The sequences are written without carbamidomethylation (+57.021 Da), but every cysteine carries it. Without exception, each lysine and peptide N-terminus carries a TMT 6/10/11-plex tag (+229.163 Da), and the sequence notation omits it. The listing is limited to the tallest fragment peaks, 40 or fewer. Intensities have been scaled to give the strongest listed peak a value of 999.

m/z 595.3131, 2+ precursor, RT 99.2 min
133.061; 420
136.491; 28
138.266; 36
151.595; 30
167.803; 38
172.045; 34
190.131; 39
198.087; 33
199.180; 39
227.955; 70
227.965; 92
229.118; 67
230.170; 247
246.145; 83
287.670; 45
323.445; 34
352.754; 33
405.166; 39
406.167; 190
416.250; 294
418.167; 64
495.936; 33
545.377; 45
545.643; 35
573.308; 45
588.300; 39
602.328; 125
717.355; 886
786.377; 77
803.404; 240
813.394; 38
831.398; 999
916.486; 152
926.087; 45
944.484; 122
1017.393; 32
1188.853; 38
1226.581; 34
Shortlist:
1) WWDNLLN (0.99)
Modifications: only the fixed ones
Elemental formula: C54[13C]4H81N12[15N]O14
Precursor error: -1.2 ppm
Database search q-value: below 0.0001
Order not fixed by the main ion series: none
Ion assignments:
ion	m/z
y1	133.061
y2-17	229.118
cleaved tag	230.170
y2	246.145
b1	416.250
y5	588.300
b2	602.328
b3	717.355
a4	803.404
b4-18	813.394
b4	831.398
a5	916.486
b5	944.484

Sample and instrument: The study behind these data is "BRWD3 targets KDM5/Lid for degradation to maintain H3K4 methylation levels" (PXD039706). This one is from Drosophila melanogaster. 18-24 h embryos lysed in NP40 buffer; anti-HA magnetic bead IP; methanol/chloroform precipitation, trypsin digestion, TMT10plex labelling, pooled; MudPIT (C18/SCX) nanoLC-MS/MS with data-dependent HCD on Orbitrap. Conditions of this sample: material: embryos; time: 18-24 h after egg laying; extract: anti-HA immunoprecipitation; mixed conditions: BRWD3-HA IP and Oregon-R control IP, 3 replicates each. The proteins underwent trypsin digestion. Instrument: Orbitrap Fusion; fragmentation: HCD.